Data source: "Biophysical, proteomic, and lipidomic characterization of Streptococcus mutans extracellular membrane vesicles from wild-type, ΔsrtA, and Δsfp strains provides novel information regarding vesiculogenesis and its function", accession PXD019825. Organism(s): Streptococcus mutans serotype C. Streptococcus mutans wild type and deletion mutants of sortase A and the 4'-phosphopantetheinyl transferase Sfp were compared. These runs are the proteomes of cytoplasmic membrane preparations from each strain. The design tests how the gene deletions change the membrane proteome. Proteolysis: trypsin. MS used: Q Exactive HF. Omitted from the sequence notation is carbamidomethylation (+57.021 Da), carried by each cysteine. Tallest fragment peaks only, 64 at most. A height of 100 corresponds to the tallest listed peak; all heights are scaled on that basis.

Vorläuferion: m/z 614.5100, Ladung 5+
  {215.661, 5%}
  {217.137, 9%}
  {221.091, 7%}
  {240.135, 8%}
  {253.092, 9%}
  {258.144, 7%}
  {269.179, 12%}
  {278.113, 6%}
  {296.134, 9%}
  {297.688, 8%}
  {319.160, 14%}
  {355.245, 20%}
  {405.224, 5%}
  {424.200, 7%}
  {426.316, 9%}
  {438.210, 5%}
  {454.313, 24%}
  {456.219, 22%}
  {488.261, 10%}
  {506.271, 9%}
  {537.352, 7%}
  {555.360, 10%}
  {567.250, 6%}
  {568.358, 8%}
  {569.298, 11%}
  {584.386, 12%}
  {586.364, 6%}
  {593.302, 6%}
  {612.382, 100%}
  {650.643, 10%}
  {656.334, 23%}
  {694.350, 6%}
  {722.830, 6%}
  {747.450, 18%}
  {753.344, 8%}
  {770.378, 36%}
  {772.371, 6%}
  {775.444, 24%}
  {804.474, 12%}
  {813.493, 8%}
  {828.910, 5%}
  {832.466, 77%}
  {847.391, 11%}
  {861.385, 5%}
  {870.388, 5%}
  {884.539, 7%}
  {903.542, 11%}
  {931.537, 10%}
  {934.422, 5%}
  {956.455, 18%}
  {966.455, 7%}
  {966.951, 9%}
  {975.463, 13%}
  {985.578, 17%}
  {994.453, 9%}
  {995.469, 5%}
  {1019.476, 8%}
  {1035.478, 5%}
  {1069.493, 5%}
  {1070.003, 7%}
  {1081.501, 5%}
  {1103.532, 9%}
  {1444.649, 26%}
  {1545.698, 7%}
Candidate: RVVVTGYGVTSPIGHTPEDFWNSLHDGK
P(correct): 99%
Modified residues: none; Chemical formula: C138H206N38O42; Mass error: -0.5 ppm; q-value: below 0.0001; From protein: 3-oxoacyl-[acyl-carrier-protein] synthase 2 (fabF, A0AAX1K2D4); Location: 5-32; Protein's organism: Streptococcus mutans; Neutral mass: 3067.514 Da
Assignments: {"221.091": "internal GY", "240.135": "internal VTG-H2O", "253.092": "internal HD", "258.144": "internal VTG", "269.179": "b5-H2O^2+", "278.113": "internal GYG", "296.134": "internal GHT", "297.688": "b6-H2O^2+", "319.160": "y3", "355.245": "b3", "405.224": "internal PIGH", "426.316": "a4", "438.210": "y4-H2O", "454.313": "b4", "456.219": "y4", "506.271": "internal PIGHT", "537.352": "b5-H2O", "555.360": "b5", "569.298": "y5", "584.386": "a6", "612.382": "b6", "650.643": "y17^3+", "656.334": "y6", "722.830": "y12^2+", "747.450": "a7", "753.344": "y7-NH3", "770.378": "y7", "775.444": "b7", "804.474": "a8", "832.466": "b8", "861.385": "y15-H2O^2+", "870.388": "y15^2+", "903.542": "a9", "931.537": "b9", "956.455": "y8", "966.455": "y17-H2O^2+", "966.951": "y17-NH3^2+", "975.463": "y17^2+", "1069.493": "y19^2+", "1070.003": "y19^2+ isotope", "1103.532": "y9", "1444.649": "y12", "1545.698": "y13"}